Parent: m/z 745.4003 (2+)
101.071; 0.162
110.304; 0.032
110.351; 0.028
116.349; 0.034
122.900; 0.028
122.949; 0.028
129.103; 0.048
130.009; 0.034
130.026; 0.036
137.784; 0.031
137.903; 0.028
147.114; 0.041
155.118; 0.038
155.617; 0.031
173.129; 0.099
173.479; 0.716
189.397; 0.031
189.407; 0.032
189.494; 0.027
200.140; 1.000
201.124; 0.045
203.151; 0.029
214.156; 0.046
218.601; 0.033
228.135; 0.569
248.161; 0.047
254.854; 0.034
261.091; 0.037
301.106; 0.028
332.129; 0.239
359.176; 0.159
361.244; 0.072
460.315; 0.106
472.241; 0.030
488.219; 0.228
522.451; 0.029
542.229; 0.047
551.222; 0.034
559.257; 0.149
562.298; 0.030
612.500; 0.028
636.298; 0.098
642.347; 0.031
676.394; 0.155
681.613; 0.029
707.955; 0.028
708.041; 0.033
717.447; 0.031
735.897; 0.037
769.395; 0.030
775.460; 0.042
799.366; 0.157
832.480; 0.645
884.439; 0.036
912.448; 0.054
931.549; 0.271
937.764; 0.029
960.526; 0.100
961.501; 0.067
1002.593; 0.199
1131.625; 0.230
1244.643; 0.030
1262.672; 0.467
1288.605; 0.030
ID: [+57.0215]-AVMEAVGVTDVLTK (prob. 65%)
Fragment ions: y(1) 147.114; y(2) 248.161; y(3) 361.244; y(4) 460.315; y(6) 676.394; y(7) 775.460; y(8) 832.480; y(9) 931.549; y(10) 1002.593; y(11) 1131.625; y(12) 1262.672; b(2) 228.135; b(3) 359.176; b(4) 488.219; b(5) 559.257; y(1)-H2O 129.103; a(1) 101.071; a(2) 200.140; internal VT-CO 173.129; internal VT 201.124; internal ME 261.091; internal MEA 332.129

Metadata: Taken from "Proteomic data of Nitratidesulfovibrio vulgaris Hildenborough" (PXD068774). The sample was taken from Nitratidesulfovibrio vulgaris str. Hildenborough. Sample details: strain: Hildenborough DSM 644; material: whole cell pellet; treatment: no sulfamethoxazole; dose: 0 µM; medium: hydrogen, acetate, sulfate; time: day 31, late stationary phase; extract: tryptic digest of crude extract. The sample was digested using trypsin. The peptide ions were fragmented by HCD; the mass spectrometer was Orbitrap Fusion.